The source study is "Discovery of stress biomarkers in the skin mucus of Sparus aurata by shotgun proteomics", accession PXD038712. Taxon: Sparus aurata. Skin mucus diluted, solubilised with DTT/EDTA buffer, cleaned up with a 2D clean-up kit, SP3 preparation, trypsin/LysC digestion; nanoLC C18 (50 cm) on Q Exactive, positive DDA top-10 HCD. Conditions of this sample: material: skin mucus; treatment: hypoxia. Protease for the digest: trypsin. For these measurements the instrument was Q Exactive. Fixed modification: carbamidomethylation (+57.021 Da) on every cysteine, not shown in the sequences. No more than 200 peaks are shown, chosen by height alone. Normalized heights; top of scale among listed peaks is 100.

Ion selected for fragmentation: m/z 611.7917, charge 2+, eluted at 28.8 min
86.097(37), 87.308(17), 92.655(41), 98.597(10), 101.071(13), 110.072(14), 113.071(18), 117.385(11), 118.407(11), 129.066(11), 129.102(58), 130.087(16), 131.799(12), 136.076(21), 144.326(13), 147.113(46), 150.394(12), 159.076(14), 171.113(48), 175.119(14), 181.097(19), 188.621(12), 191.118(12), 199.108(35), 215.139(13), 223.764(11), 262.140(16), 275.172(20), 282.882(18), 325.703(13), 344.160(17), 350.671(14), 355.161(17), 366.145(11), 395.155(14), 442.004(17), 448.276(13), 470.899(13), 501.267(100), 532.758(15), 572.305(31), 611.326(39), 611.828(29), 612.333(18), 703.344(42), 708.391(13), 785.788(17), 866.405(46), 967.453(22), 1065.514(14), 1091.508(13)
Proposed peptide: GTPTYMAPEQK
Estimated confidence: 0.99
Other contenders: none found
Chemical formula: C53H83N13O18S | Calculated mass: 1221.5700 Da | Mass error: -0.9 ppm | Share of listed intensity explained: 41% | Cleavages seen: 8 of 10 | Protein's organism: Sparus aurata | Order taken from the database: G1-T2, P8-E9
Ions assigned: y4 at 501.267; y1-H2O at 129.102; y1 at 147.113; y7 at 866.405; y6 at 703.344; y5 at 572.305; y8 at 967.453; immonium Y at 136.076; y2 at 275.172; internal-PEQ at 355.161; y1-NH3 at 130.087; y9^2 at 532.758; b2 at 159.076; immonium Q at 101.071